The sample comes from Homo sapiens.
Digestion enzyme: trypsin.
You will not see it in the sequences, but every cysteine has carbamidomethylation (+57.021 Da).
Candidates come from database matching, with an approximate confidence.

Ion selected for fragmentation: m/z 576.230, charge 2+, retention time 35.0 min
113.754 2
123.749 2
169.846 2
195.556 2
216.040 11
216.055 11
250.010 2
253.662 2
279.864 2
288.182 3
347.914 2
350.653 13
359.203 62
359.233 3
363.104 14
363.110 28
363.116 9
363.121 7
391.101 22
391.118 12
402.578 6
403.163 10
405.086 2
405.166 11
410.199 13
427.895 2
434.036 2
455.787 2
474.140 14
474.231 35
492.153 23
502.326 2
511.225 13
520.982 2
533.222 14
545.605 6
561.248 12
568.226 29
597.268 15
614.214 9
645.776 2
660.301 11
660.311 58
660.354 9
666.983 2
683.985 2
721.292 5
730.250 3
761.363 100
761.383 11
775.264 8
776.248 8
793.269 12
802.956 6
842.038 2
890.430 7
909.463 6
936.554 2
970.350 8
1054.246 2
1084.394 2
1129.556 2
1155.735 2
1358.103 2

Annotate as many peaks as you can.
y3 +PSR (359.203) | y4 +D (474.231) | y5 +W (660.311) | y6 +T (761.363) | b2 +Y(+79.97)F (391.101) | b3 +T (492.153) | b5 +WD (793.269) | y7-H2O (890.430) | b3-H2O (474.140) | b5-H2O (775.264) | a1 (216.040) | a2 (363.110) | internal TWD (403.163)

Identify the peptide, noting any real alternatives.
* Y(+79.97)FTWDPSR [very high, 99%]

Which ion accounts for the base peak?
For m/z 761.363, the assignment is y6: the last 6 residues (TWDPSR), charge 1+.

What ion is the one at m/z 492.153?
m/z 492.153 is due to b3, that is, the first 3 residues (YFT), charge 1+.

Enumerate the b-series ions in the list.
b2, b3 and b5.

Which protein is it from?
Neutral alpha-glucosidase AB (GANAB, Q14697), residues 438 to 445.